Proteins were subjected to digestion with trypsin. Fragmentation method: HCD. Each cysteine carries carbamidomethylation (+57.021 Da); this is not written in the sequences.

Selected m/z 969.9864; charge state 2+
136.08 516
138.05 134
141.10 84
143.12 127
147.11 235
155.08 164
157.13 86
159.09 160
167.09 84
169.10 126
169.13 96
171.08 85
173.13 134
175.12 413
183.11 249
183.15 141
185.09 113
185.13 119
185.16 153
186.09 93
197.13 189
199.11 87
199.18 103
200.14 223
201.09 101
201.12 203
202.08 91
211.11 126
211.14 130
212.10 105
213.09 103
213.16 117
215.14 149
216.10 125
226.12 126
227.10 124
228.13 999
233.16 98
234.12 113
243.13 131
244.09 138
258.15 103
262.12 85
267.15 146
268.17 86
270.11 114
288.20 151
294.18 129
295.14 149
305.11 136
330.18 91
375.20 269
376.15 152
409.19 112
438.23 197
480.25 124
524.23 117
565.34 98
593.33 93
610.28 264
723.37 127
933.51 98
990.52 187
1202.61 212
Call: LNFFSQPDGPLIGN(+0.98)GSFK
P(correct): 0.70
Could also be: LNFFSQPDGPLLGN(+0.98)GSFK - 0.30
Neutral mass: 1937.958 Da
Explained peaks, assuming the first: 147.11 y1, 294.18 y2, 438.23 y4, 610.28 y6, 723.37 y7, 933.51 y9, 990.52 y10, 1202.61 y12, 228.13 b2, 375.20 b3, 211.11 b2-NH3, 200.14 a2, 268.17 GPL internal, 270.11 PDG internal, 409.19 NFF internal, 480.25 PDGPL internal, 593.33 PDGPLI internal